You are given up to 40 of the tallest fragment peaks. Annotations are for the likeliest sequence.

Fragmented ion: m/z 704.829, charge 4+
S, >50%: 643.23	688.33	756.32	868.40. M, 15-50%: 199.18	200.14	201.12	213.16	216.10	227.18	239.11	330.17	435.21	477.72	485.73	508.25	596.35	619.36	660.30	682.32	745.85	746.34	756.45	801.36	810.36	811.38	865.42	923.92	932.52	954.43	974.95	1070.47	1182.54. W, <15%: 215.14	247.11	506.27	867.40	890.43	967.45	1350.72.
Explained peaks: 868.40 = y8, 688.33 = y13^2, 745.85 = y14^2 +D, 810.36 = y15^2 +E, 923.92 = y17^2 +NI, 239.11 = b2 +TH, 643.23 = b6, 756.32 = b7 +I, 435.21 = b8^2 +L, 485.73 = b9^2 +T, 974.95 = b18^2, 801.36 = y15-H2O^2, 199.18 = internal IL-CO, 215.14 = internal LT, 216.10 = internal TN, 227.18 = internal IL, 508.25 = internal PSSHV
Proposed sequence: THSDSDILTNIEDPSSHVPEFSSSSK
Match probability: 90%
Other contenders: none
Mods: none
Molecular formula: C118H182N32O48
Explained intensity: 60%
Bonds covered: 9 of 25
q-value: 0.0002
Measured neutral mass: 2815.287 Da
Residues whose order the peaks leave open: T1-H2, S3-D6, N10-I11, P14-V18, P19-K26

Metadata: The sample material stems from Mus musculus. Sample conditions: material: brain tryptic digest; dose: 100 ng peptide injected. Protease used: trypsin. The peptide ions were fragmented by HCD; the mass spectrometer was Q Exactive.